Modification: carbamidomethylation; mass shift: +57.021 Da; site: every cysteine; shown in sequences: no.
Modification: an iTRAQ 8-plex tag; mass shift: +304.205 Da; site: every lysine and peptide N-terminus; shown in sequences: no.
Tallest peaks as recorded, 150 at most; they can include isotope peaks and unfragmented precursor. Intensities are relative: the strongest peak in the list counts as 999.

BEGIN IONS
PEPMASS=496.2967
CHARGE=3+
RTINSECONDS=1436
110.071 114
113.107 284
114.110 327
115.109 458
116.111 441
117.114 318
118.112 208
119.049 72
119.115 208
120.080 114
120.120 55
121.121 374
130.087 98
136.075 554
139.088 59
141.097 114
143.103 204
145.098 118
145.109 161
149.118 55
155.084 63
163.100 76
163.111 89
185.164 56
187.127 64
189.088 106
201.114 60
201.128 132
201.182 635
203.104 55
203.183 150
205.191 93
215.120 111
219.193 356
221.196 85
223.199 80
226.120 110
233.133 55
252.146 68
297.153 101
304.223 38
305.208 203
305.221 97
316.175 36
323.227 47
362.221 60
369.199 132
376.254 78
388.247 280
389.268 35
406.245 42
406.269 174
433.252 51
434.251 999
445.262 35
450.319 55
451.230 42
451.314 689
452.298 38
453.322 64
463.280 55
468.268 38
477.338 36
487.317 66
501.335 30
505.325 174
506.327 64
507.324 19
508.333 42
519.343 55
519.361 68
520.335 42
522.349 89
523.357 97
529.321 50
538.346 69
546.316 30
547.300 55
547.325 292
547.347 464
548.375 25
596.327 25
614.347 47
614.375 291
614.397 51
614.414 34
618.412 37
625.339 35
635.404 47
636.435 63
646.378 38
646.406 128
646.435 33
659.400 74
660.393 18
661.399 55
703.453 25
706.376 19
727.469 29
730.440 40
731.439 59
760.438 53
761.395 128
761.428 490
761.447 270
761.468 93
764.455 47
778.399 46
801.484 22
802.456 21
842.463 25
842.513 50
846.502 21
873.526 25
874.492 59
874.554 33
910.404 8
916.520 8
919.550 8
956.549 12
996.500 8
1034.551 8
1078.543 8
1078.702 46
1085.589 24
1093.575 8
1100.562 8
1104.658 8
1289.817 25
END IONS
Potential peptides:
#1 ELNVLYK (very high)
Mass error: -22.4 ppm; Explained intensity: 43%; Bond coverage: 5 of 6; Neutral mass: 1485.868 Da
Ion assignments: 434.251 [b1]; 451.314 [y1]; 136.075 [immonium Y]; 547.347 [b2]; 115.109 [reporter]; 116.111 [reporter]; 121.121 [reporter]; 114.110 [reporter]; 117.114 [reporter]; 614.375 [y2]; 113.107 [reporter]; 119.115 [reporter]; 118.112 [reporter]; 305.208 [tag ion]; 406.269 [a1]; 120.120 [reporter]; 519.343 [a2]; 760.438 [b4]; 529.321 [b2-H2O]; 727.469 [y3]; 873.526 [b5]

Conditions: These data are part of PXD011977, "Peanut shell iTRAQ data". The sample under study is from Arachis hypogaea. Sample conditions: run type: fraction series; material: shell; extract: high-pH reversed-phase peptide fraction; itraq channels: mixed treatment conditions. The proteins were cleaved with trypsin. Mass spectrometer used: TripleTOF 5600.